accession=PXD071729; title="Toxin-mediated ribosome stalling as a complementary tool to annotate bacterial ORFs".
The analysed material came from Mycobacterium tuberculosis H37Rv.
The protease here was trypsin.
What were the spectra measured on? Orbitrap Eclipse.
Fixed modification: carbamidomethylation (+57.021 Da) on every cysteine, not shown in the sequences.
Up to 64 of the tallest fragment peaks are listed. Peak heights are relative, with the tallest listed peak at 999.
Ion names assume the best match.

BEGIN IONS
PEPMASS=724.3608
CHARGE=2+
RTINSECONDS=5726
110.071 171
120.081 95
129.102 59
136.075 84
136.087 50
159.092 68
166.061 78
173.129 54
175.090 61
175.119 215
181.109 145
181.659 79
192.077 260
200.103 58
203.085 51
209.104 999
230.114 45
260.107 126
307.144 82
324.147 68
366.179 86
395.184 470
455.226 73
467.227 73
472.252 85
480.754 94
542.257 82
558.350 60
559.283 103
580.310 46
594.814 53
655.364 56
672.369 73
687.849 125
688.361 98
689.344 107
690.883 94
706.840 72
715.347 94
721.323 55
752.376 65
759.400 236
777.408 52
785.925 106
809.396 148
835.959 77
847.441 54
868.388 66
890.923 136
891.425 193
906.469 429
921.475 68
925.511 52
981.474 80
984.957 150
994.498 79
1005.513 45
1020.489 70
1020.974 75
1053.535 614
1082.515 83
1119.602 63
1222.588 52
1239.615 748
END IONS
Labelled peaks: 175.119 [y1], 472.252 [y4], 559.283 [y5], 672.369 [y6], 759.400 [y7], 906.469 [y8], 1053.535 [y9], 1239.615 [y10], 209.104 [b2], 395.184 [b3], 542.257 [b4], 455.226 [y4-NH3], 1222.588 [y10-NH3], 181.109 [a2], 324.147 [int(HW)], 110.071 [imm. H], 120.081 [imm. F], 159.092 [imm. W]
Peptide call: AHWFFSLSPAER (confidence 99%)
Modified residues: none
Chemical formula: C69H94N18O17
Precursor error: +1.8 ppm
Explained intensity: 55%
Bonds covered: 8 of 11
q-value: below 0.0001
Source protein: Conserved protein (Rv0455c, O53740)
Location: 85-96
Order not shown by the fragments: A1-H2, P9-E11